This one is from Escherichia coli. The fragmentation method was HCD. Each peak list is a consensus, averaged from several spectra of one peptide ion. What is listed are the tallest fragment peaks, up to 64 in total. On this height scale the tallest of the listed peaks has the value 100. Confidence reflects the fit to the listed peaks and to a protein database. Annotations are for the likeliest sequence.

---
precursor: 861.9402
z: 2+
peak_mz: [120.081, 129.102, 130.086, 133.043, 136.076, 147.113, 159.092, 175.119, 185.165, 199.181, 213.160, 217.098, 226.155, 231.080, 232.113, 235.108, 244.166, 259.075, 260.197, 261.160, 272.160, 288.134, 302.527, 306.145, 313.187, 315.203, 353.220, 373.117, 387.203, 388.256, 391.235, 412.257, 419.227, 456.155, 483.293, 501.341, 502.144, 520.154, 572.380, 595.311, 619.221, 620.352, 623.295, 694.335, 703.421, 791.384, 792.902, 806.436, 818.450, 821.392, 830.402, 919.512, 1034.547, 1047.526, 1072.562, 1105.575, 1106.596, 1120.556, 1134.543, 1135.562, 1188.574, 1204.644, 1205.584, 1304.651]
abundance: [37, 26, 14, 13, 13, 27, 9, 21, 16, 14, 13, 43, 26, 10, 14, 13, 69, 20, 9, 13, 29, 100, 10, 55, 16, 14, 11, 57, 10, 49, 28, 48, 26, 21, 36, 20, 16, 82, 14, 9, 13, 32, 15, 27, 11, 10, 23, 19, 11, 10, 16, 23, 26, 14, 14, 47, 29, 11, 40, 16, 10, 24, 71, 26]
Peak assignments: {"y1 +K": 147.113, "y2 +I": 260.197, "y4 +GA": 388.256, "y5 +I": 501.341, "y6 +A": 572.380, "y7 +M": 703.421, "y8 +D": 818.450, "y10 +ND": 1047.526, "y11 +S": 1134.543, "y12 +A": 1205.584, "y13 +V": 1304.651, "b2 +FS": 235.108, "b3 +A": 306.145, "b4 +L": 419.227, "y1-H2O": 129.102, "y1-NH3": 130.086, "y12-NH3": 1188.574, "b2-H2O": 217.098, "b3-H2O": 288.134, "a4": 391.235, "internal SAL": 272.160, "internal AIGA": 313.187, "imm F": 120.081, "y11+i": 1135.562}
Ranked matches:
1. FSALVASNDDMAIGAIK (prob. 99%)
Intensity explained: 44%
Cleavages seen: 13 of 16
Order not fixed by the main ion series: F1-S2, N8-D9, G14-A15